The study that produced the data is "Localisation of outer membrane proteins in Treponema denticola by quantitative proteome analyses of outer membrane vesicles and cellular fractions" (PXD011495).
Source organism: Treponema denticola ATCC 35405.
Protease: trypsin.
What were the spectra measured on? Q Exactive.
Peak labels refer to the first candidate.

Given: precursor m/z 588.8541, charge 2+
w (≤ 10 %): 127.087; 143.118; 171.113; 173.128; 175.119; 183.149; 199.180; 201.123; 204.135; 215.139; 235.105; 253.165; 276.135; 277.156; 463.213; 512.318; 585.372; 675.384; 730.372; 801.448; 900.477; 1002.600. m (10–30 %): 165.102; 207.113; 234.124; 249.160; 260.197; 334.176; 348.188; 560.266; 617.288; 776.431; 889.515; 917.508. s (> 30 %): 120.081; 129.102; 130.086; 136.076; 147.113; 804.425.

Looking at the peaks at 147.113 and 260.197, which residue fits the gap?
That is a gap of 113.084, so it matches leucine or isoleucine (L/I) (residue mass 113.084).

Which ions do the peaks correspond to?
136.08  Imm-Y
129.10  y1-18
804.43  b6
147.11  y1
130.09  y1-17
249.16  int. IY-28
917.51  b7
260.20  y2
889.52  a7
776.43  a6
277.16  int. IY
675.38  b5
512.32  b4
900.48  b7-17
253.17  b2-17

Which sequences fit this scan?
LREIYELLK - 0.99